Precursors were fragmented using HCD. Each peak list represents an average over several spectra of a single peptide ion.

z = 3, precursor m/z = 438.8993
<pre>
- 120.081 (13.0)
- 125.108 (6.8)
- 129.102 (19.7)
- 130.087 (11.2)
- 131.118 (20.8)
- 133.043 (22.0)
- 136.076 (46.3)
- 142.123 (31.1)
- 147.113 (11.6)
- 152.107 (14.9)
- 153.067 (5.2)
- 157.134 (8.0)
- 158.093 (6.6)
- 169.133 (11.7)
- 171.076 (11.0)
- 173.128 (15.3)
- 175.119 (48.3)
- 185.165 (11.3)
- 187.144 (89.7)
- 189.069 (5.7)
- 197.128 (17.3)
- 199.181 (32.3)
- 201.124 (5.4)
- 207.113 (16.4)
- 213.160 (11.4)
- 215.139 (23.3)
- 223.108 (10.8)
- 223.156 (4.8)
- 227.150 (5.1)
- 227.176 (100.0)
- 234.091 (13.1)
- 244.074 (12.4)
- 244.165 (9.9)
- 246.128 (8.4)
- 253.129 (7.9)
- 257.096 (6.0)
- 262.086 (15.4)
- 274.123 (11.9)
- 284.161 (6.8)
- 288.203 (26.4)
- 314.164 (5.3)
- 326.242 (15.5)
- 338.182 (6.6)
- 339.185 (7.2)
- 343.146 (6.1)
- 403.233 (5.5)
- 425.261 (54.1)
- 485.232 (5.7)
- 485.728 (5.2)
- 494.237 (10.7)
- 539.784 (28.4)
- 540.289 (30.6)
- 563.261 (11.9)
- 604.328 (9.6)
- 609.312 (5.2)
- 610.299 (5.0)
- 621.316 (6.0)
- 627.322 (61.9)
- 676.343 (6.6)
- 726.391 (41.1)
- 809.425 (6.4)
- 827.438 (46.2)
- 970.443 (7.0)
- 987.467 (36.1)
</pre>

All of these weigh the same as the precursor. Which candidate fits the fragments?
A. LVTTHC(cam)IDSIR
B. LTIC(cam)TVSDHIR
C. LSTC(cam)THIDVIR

Choice B (LTIC(cam)TVSDHIR). Looking at matched b and y ions, we get 3 for A, 11 for B and 4 for C.

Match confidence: 99%
Annotated peaks:
187.144  a2
627.322  y5
425.261  y3
175.119  y1
827.438  y7
726.391  y6
987.467  y8
540.289  y4
288.203  y2
215.139  b2
133.043  imm(C(cam))
197.128  b2-H2O
262.086  internal C(cam)T
173.128  internal TV-CO
234.091  internal C(cam)T-CO
244.074  internal C(cam)T-H2O
274.123  internal IC(cam)
494.237  y8²⁺
246.128  internal IC(cam)-CO
970.443  y8-NH3
158.093  y1-NH3
809.425  y7-H2O
485.232  y8-H2O²⁺
201.124  internal TV
314.164  y5²⁺
485.728  y8-NH3²⁺
609.312  y5-H2O
610.299  y5-NH3